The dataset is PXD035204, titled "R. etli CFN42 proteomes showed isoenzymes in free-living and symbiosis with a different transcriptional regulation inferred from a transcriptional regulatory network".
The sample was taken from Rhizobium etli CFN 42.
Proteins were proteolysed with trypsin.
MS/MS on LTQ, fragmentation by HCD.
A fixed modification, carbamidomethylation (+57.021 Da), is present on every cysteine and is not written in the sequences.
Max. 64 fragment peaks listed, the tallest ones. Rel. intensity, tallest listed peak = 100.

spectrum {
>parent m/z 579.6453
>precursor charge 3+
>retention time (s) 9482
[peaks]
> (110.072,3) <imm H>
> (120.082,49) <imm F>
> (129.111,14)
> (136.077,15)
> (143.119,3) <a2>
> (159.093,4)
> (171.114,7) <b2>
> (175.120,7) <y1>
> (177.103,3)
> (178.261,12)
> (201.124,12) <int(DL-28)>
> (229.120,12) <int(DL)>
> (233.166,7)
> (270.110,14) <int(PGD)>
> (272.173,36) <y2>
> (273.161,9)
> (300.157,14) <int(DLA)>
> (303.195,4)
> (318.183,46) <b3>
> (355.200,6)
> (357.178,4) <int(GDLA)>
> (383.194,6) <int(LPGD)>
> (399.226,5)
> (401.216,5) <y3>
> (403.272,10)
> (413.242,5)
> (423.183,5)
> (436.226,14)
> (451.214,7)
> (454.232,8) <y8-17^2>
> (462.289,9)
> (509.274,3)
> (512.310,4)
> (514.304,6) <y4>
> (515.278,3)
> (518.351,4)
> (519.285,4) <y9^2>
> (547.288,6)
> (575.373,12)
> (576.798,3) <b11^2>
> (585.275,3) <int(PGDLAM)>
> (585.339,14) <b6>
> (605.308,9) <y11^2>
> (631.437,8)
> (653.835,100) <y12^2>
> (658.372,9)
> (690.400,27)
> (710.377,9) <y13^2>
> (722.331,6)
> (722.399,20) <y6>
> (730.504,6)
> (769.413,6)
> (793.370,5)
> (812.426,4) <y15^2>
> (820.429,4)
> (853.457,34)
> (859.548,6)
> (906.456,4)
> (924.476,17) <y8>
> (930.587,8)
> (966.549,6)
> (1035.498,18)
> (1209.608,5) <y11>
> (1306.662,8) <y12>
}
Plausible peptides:
1. LGFLPGDLAMHALEPR | firm
Precursor mass error: +3.5 ppm
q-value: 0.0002
Protein match: Hypothetical conserved protein (RHE_CH00964, Q2KBL1)
Location: 27-42
Neutral mass: 1735.914 Da
Residues whose order the peaks leave open: A9-M10